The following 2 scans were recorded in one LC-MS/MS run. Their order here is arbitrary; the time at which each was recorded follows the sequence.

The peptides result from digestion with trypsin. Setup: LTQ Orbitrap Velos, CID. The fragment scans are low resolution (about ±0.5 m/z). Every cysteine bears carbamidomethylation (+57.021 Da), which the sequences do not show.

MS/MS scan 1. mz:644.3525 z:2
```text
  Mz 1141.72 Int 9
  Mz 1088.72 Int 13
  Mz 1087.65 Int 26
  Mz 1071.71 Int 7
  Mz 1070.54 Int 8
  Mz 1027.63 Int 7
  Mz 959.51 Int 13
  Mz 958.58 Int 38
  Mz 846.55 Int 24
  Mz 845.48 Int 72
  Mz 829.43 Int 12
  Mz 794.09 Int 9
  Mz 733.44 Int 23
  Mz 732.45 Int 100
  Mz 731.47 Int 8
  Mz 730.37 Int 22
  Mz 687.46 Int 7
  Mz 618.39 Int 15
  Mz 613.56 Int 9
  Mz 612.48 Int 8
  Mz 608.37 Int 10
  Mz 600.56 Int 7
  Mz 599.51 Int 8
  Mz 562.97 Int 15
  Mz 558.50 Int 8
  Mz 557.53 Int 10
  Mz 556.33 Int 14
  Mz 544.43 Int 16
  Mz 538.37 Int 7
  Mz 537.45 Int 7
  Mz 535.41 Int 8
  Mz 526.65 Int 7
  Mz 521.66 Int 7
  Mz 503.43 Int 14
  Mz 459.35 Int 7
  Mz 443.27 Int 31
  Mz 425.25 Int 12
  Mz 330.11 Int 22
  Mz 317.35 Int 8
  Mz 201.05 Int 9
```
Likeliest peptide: SLELINDWVAK [99%]
Explained peaks:
  201.05 b2
  317.35 y3
  330.11 b3
  425.25 b4-18
  443.27 b4
  503.43 y4
  535.41 y9-18^2
  538.37 b5-18
  544.43 y9^2
  556.33 b5
  618.39 y5
  732.45 y6
  733.44 y6+i
  845.48 y7
  846.55 y7+i
  958.58 y8
  959.51 y8+i
  1087.65 y9
  1088.72 y9+i
  1141.72 b10
Retention time: 88.2 min

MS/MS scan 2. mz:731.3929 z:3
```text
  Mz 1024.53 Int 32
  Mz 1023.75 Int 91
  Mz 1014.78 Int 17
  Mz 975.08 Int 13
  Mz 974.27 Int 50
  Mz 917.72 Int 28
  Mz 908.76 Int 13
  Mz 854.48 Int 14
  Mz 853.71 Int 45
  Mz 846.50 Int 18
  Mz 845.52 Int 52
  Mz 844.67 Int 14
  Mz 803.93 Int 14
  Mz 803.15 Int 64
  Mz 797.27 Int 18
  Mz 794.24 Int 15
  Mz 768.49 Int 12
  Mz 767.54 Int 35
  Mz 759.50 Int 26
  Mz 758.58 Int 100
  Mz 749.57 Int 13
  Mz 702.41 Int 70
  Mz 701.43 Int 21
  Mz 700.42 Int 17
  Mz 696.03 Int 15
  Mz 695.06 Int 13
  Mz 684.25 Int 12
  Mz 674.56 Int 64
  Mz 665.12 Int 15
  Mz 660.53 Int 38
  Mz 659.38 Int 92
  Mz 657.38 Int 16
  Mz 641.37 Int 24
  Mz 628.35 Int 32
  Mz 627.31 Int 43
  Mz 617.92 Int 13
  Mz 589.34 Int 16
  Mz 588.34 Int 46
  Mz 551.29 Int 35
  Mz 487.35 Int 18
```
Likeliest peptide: HLTAQPAPSSEDLSVATQIVK [99%]
Explained peaks:
  487.35 y4
  551.29 b5
  588.34 y5
  589.34 y5+i
  617.92 b12^2
  641.37 y6-18
  659.38 y6
  660.53 y6+i
  674.56 b13^2
  701.43 b7-18
  758.58 y7
  759.50 y7+i
  767.54 b15^2
  803.15 b16^2
  845.52 y8
  846.50 y8+i
  853.71 b17^2
  917.72 b18^2
  974.27 b19^2
  1023.75 b20^2
Retention time: 68.3 min